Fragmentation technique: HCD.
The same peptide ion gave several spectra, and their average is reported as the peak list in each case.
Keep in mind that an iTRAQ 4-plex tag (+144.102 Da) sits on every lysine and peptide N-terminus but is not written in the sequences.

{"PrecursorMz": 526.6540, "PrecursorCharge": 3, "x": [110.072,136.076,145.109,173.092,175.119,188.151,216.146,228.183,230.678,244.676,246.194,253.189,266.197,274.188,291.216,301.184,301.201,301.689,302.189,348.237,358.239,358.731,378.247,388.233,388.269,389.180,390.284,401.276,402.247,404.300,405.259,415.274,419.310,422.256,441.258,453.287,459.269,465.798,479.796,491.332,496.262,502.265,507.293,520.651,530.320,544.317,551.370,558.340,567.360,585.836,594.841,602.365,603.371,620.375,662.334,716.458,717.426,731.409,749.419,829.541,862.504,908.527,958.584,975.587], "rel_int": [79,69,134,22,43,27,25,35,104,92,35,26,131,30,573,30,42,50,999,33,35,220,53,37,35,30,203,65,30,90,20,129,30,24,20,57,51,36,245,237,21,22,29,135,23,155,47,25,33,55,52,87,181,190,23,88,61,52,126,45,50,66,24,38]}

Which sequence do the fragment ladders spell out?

From precursor m/z 526.6540 and charge 3+, the neutral mass comes to 1576.940 Da.

y ions, from the C-terminus, starting at water plus a proton (19.018):
y1 291.216: +272.198 = K(+144.10)
y2 390.284: +99.068 = V
y3 491.332: +101.048 = T
y4 620.375: +129.043 = E
y5 749.419: +129.044 = E
y6 862.504: +113.085 = L/I
y7 975.587: +113.083 = L/I
Remainder from the last y ion to MH+: 602.36 = a gap that fits K(+144.10) + W, after taking off the terminal +144.10 (order open)

b ladder from the N-terminus, baseline proton = 1.007:
b1 216.146: +215.139 = A with the terminal +144.10
b3 603.371: +387.225 = a gap that fits D + K(+144.10) (order open)
b4 716.458: +113.087 = L/I
b5 829.541: +113.083 = L/I
b6 958.584: +129.043 = E

The steps fix A(387.225 Da)LLEETVK, where a mass stands for residues that they leave open. Mass does not tell L from I, so L stands for either.

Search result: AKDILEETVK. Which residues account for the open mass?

- K[iTRAQ4plex]D: calculated 387.224, observed 387.225
Peptide mass: 1576.940 Da (calculated).

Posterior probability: 99%
Ions assigned:
- 291.216: y1
- 390.284: y2
- 491.332: y3
- 620.375: y4
- 749.419: y5
- 862.504: y6
- 975.587: y7
- 216.146: b1
- 244.676: b2++
- 603.371: b3
- 302.189: b3++
- 716.458: b4
- 358.731: b4++
- 829.541: b5
- 415.274: b5++
- 958.584: b6
- 479.796: b6++
- 544.317: b7++
- 594.841: b8++
- 274.188: y1-NH3
- 602.365: y4-H2O
- 301.689: y4-H2O++
- 731.409: y5-H2O
- 585.836: b8-H2O++
- 188.151: a1
- 520.651: precursor-H2O+++
- 388.233: KD internal
- 145.109: tag ion